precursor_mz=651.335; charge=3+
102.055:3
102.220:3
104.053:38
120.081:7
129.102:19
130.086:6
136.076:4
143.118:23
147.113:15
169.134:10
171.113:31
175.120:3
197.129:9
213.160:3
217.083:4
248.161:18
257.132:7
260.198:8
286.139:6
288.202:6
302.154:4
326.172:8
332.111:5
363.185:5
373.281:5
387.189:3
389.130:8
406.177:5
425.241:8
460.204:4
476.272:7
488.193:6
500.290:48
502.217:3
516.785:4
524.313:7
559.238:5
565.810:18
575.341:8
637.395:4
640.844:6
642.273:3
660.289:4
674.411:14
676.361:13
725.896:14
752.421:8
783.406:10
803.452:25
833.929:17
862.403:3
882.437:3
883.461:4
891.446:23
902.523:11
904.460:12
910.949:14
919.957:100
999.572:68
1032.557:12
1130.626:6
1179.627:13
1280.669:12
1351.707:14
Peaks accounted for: y(1) at 147.11 | y(2) at 260.20 | y(3) at 373.28 | y(6) at 674.41 | y(8) at 904.46 | y(9) at 1032.56 | y(9)++ at 516.79 | y(10) at 1179.63 | y(11) at 1280.67 | y(11)++ at 640.84 | y(12) at 1351.71 | y(12)++ at 676.36 | y(13)++ at 725.90 | y(14)++ at 783.41 | y(15)++ at 833.93 | y(16)++ at 891.45 | y(17)++ at 919.96 | b(2) at 171.11 | b(3) at 286.14 | b(4) at 387.19 | b(5) at 502.22 | y(1)-H2O at 129.10 | y(1)-NH3 at 130.09 | y(16)-H2O++ at 882.44 | y(17)-H2O++ at 910.95 | a(2) at 143.12 | int(DT) at 217.08 | int(DTD) at 332.11 | int(GDTD) at 389.13 | Imm-E at 102.06 | Imm-F at 120.08
Best candidate: IGDTDVATFKDDATELLK
Estimated probability: 99%
Could also be: -
Modified residues: none
Calculated monoisotopic mass: 1950.9786 Da
Intensity explained: 54%
Cleavages seen: 14 of 17
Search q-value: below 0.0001
Precursor neutral mass: 1950.983 Da
Likely also present: GIMPVEVVIDTK, charge 2, m/z 650.87; its peaks: y(2) at 248.16 | b(3) at 302.15 | y(4) at 476.27 | y(5) at 575.34 | y(7) at 803.45 | y(8) at 902.52 | y(9) at 999.57

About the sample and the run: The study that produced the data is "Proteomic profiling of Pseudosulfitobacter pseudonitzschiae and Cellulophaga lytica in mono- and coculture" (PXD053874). The study's record names Cellulophaga lytica and Pseudosulfitobacter pseudonitzschiae. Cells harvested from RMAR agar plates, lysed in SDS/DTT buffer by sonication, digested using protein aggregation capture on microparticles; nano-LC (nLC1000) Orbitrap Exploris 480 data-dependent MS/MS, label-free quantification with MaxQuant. Sample details: material: cells from agar colonies; medium: RMAR agar (1.2% agar). Protein cleavage by trypsin. Fragmentation: HCD; instrument: Orbitrap Exploris 480.